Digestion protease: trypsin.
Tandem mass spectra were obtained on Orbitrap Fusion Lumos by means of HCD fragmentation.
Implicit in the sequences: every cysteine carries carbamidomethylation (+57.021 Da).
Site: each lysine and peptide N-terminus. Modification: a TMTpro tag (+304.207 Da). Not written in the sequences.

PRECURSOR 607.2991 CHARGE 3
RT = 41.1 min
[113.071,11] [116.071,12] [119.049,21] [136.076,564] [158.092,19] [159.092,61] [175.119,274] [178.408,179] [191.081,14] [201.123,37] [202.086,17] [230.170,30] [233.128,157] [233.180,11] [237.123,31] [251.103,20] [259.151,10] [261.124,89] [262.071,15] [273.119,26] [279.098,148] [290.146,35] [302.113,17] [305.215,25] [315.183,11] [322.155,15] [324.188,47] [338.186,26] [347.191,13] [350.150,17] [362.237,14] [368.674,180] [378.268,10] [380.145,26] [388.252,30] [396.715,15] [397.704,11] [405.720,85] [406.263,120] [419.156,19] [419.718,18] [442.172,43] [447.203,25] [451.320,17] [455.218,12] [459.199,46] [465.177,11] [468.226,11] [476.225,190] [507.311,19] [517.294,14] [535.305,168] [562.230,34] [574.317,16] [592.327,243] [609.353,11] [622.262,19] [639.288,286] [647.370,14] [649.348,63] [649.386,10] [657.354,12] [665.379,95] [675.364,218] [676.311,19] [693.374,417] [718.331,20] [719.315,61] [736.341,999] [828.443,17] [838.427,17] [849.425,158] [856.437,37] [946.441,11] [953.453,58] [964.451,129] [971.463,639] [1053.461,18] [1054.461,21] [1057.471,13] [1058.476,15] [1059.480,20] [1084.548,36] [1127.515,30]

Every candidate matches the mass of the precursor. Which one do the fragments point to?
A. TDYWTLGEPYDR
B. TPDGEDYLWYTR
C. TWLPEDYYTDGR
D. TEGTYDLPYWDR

Best fit: D

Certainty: confident
Ion assignments:
736.341 → y5
971.463 → b6
136.076 → Imm-Y
693.374 → b4
639.288 → y4
175.119 → y1
592.327 → b3
675.364 → b4-H2O
476.225 → y3
368.674 → y5^2
535.305 → b2
849.425 → y6
233.128 → internal PY-CO
279.098 → internal YD
964.451 → y7
406.263 → b1
665.379 → a4
261.124 → internal PY
719.315 → y5-NH3
159.092 → Imm-W
953.453 → b6-H2O
459.199 → y3-NH3
856.437 → b5
1084.548 → b7
290.146 → y2
562.230 → internal PYWD
1127.515 → y8
273.119 → y2-NH3
380.145 → internal TYD
447.203 → internal PYW
305.215 → tag ion
251.103 → internal YD-CO
718.331 → y5-H2O
507.311 → a2
622.262 → y4-NH3
158.092 → y1-NH3
828.443 → a5
302.113 → internal WD
350.150 → internal YW
838.427 → b5-H2O
574.317 → b3-H2O
322.155 → internal YW-CO
517.294 → b2-H2O
465.177 → internal YWD
946.441 → y7-H2O
378.268 → a1